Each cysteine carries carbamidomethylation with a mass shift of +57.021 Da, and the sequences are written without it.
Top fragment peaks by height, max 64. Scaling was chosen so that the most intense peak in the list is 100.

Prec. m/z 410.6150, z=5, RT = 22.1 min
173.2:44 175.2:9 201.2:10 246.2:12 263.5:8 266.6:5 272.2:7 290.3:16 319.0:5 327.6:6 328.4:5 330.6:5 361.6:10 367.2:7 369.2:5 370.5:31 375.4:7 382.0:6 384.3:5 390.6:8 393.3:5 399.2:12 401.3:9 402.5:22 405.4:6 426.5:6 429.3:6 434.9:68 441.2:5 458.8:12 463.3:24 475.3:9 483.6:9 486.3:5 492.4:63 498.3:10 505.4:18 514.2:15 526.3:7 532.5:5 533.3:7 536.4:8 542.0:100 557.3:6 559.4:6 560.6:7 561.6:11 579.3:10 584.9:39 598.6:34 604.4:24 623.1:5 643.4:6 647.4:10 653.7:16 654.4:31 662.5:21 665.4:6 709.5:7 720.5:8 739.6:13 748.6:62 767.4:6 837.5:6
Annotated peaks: y1+ (175.2), y2+ (246.2), y3+ (375.4), y7++ (434.9), y8++ (492.4), y9++ (542.0), y9+++ (361.6), y10++ (598.6), y11++ (662.5), y13++ (748.6), y16+++ (584.9), b2+ (201.2), b4+ (369.2), y4-H2O+ (486.3), y5-NH3+ (643.4), b10-H2O++ (475.3), a2+ (173.2), y6++ or y10+++ (399.2)
Match: TVPAGKGDQIVDAHREEAR
Estimated confidence: 99%
Alternative assignments: none
PTMs: none | Formula: C85H141N29O30 | Theoretical neutral mass: 2048.0399 Da | Precursor error: -0.6 ppm | Backbone bonds with an ion: 12 of 18 | Observed mass: 2048.039 Da

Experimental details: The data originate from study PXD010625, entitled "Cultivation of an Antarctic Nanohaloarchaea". The sample: run type: fraction series; organism: Candidatus Nanohaloarchaeum antarcticus with Halorubrum lacusprofundi (enrichment co-culture); material: cells (whole cell protein extract); extract: SDS-PAGE gel slice, in-gel trypsin digest; fraction: gel slice 95-175 kDa. Cleavage enzyme: trypsin. Instrument for these spectra: Orbitrap Fusion Lumos. Fragment m/z values are accurate only to about 0.5.